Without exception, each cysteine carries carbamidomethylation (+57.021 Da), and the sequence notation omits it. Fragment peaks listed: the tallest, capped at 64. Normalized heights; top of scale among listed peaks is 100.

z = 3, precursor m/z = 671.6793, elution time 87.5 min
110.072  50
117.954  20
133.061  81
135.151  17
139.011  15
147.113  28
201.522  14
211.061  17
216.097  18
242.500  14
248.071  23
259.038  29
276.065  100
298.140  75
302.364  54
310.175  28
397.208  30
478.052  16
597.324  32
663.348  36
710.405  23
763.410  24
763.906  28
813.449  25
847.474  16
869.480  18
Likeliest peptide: DCLVSIHNLNHLSLSYK [confident, 99%]
Bond coverage: 9 of 16
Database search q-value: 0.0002
From protein: Altered inheritance of mitochondria protein 24, mitochondrial (AIM24, P47127)
Protein positions: 74-90
Taxon: Saccharomyces cerevisiae
Measured neutral mass: 2012.016 Da
What each peak is:
110.072  50 Imm-H
117.954  20 ?
133.061  81 ?
135.151  17 ?
139.011  15 ?
147.113  28 y1+
201.522  14 ?
211.061  17 ?
216.097  18 ?
242.500  14 ?
248.071  23 a2+
259.038  29 ?
276.065  100 b2+
298.140  75 ?
302.364  54 ?
310.175  28 y2+
397.208  30 y3+
478.052  16 ?
597.324  32 y5+
663.348  36 y11++
710.405  23 y6+
763.410  24 y13++
763.906  28 y13++ isotope
813.449  25 ?
847.474  16 y7+
869.480  18 y15++

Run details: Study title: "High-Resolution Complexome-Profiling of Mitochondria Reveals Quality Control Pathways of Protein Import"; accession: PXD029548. Taxonomy: Saccharomyces cerevisiae. Experimental condition: material: isolated mitochondria; extract: digitonin-solubilised protein complexes, blue native gel slice; fraction: gel slice 113. Protease used: trypsin. Instrument: Orbitrap Exploris 480.